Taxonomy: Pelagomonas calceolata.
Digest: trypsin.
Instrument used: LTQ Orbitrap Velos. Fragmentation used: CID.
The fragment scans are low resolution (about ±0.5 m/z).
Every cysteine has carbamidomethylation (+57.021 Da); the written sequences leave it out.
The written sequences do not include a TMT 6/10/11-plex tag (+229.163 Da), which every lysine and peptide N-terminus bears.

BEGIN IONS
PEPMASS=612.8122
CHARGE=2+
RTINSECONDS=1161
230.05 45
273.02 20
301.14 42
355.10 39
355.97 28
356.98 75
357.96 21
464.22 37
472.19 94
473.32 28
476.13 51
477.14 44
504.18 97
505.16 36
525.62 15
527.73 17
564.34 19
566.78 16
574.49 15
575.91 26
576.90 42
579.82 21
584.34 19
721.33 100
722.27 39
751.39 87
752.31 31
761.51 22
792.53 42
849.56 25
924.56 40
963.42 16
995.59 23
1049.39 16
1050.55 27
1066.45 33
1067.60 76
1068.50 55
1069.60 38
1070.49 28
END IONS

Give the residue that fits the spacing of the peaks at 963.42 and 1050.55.
The separation is 87.13, consistent with serine (S) at residue mass 87.03.

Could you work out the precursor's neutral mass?
The value is 1223.610 Da, the product of (m/z − 1.00728) and 2.

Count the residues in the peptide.
Peptide length = 9 residues.

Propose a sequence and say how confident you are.
AYQEAGNSR
Assignment confidence: 99%

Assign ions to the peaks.
b1 = 301.14, b2 = 464.22, y5 = 504.18, y5 iso1 = 505.16, a3 = 564.34, b4 = 721.33, b4 iso1 = 722.27, y7 = 761.51, y8 = 924.56, b7 = 963.42, b8 = 1050.55

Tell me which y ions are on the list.
y5, y7 and y8.

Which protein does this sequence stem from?
PCI domain-containing protein (PCAL00307_LOCUS18941, A0A7S4ECH3), residues 271 to 279.

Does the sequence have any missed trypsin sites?
No site was missed.